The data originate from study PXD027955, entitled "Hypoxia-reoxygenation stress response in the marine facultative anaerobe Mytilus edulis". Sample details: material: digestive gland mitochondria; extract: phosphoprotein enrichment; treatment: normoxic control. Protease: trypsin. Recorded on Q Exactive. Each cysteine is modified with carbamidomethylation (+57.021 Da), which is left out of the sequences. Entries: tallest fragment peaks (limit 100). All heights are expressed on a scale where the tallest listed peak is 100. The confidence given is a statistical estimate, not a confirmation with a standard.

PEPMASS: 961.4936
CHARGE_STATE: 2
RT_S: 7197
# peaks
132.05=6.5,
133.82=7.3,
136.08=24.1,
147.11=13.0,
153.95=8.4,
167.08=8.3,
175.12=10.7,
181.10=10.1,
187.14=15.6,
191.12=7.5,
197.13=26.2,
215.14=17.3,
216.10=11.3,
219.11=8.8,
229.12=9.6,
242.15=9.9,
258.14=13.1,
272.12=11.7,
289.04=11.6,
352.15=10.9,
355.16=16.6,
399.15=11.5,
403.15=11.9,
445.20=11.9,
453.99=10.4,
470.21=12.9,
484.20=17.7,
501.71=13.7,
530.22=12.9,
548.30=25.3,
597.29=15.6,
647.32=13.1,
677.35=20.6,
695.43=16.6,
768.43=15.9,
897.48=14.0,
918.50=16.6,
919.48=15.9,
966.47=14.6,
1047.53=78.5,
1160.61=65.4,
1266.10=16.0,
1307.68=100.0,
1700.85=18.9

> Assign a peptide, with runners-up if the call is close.
ITEDGVFLEQLETNVSK
Posterior probability: 99%

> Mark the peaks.
147.11 y1, 548.30 y5, 677.35 y6, 918.50 y8, 1047.53 y9, 1160.61 y10, 1307.68 y11, 215.14 b2, 197.13 b2-H2O, 597.29 b6-H2O, 187.14 a2, 216.10 int(TN), 242.15 int(QL), 272.12 int(DGV), 403.15 int(TEDG)